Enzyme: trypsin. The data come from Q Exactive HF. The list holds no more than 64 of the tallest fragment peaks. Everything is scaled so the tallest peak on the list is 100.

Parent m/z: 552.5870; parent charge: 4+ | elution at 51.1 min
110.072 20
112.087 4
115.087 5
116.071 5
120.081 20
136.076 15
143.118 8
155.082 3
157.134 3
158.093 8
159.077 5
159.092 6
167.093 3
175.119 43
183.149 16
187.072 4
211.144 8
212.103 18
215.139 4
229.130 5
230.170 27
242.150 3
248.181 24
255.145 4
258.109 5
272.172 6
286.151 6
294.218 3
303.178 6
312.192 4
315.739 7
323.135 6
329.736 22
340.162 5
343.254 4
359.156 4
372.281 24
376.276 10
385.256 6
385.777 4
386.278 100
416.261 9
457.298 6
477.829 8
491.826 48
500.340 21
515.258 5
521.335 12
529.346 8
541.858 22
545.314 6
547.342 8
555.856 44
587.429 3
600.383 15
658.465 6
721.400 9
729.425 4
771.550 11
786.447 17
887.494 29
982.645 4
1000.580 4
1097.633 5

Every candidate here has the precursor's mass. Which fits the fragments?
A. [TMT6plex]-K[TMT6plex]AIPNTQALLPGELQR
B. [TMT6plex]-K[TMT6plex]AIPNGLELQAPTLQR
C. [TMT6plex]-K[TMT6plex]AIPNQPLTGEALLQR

C.

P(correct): 0.99
What each peak is: 112.087 -> imm R-NH3 | 158.093 -> y1-NH3 | 159.077 -> int(TG) | 175.119 -> y1 | 183.149 -> int(IP-CO) | 187.072 -> int(GE) | 211.144 -> int(IP) | 212.103 -> int(PN) | 215.139 -> int(LT) | 230.170 -> tag ion | 242.150 -> int(LQ) | 258.109 -> int(GEA) | 286.151 -> y2-NH3 | 294.218 -> b1++ | 303.178 -> y2 | 312.192 -> int(PLT) | 329.736 -> b2++ | 340.162 -> int(PNQ) | 359.156 -> int(TGEA) | 386.278 -> b3++ | 416.261 -> y3 | 491.826 -> b5++ | 529.346 -> y4 | 547.342 -> b6-NH3++ | 555.856 -> b6++ | 587.429 -> b1 | 600.383 -> y5 | 658.465 -> b2 | 729.425 -> y6 | 771.550 -> b3 | 786.447 -> y7 | 887.494 -> y8 | 982.645 -> b5 | 1000.580 -> y9 | 1097.633 -> y10